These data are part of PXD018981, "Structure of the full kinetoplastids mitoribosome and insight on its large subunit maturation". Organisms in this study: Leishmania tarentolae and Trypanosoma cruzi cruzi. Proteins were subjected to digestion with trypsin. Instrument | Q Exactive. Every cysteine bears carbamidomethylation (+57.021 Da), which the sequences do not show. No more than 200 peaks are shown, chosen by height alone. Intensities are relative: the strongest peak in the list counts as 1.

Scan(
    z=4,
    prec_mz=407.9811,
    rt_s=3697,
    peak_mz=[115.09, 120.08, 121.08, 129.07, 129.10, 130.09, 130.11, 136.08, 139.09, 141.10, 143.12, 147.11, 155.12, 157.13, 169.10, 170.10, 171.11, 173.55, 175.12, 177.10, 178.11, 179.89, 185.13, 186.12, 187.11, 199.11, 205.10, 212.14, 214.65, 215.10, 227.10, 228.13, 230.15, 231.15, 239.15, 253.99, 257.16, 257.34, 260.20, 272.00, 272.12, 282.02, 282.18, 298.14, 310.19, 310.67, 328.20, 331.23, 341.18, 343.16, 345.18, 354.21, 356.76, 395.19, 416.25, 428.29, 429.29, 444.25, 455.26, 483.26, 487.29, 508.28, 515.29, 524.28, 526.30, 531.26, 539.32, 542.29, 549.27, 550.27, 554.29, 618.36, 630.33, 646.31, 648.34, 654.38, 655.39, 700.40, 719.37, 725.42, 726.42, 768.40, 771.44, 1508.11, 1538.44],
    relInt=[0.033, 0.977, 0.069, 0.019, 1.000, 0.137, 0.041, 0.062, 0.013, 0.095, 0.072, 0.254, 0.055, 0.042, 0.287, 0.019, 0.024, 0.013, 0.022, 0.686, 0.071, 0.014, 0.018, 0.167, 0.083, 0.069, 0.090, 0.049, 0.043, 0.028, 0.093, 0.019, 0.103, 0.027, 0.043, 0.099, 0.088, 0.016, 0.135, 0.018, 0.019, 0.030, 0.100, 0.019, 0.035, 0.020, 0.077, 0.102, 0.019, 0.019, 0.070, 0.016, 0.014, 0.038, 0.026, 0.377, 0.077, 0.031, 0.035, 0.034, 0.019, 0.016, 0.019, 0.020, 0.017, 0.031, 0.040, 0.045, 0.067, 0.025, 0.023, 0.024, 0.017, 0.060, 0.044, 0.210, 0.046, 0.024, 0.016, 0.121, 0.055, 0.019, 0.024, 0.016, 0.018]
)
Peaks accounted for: 147.11 is y1 +K; 260.20 is y2 +I; 331.23 is y3 +A; 428.29 is y4 +P; 214.65 is y4²⁺; 654.38 is y6 +PE; 725.42 is y7 +A; 205.10 is b2 +GF; 549.27 is b5 +TKD; 648.34 is b6 +V; 719.37 is b7 +A; 129.10 is y1-H2O; 130.09 is y1-NH3; 539.32 is y5-H2O; 531.26 is b5-H2O; 630.33 is b6-H2O; 177.10 is a2; 129.07 is internal AG; 141.10 is internal AP-CO; 143.12 is internal VA-CO; 157.13 is internal AI-CO; 169.10 is internal AP; 171.11 is internal VA; 185.13 is internal AI; 186.12 is internal GK; 187.11 is internal DV-CO; 199.11 is internal PE-CO; 212.14 is internal TK-H2O; 215.10 is internal DV; 227.10 is internal PE; 228.13 is internal VAG; 230.15 is internal TK; 257.16 is internal AGK; 282.18 is internal PAI; 298.14 is internal APE; 328.20 is internal AGKA; 343.16 is internal DVAG; 345.18 is internal TKD; 354.21 is internal GKAP; 395.19 is internal APEP; 444.25 is internal TKDV; 508.28 is internal PEPAI; 120.08 is F immonium; 121.08 is F immonium+i; 130.11 is y1-H2O+i; 170.10 is internal AP+i; 178.11 is a2+i; 429.29 is y4+i; 550.27 is b5+i; 655.39 is y6+i; 726.42 is y7+i
Proposed peptide: GFTKDVAGKAPEPAIK
Match confidence: high
Alternatives: none found
Protein match: Uncharacterized protein (LtaPh_2719700, A0A640KKQ5)
Location: 713-728
Observed mass: 1627.895 Da
Residues the ladder does not order: G1-F2, T3-D5, G8-K9, P11-E12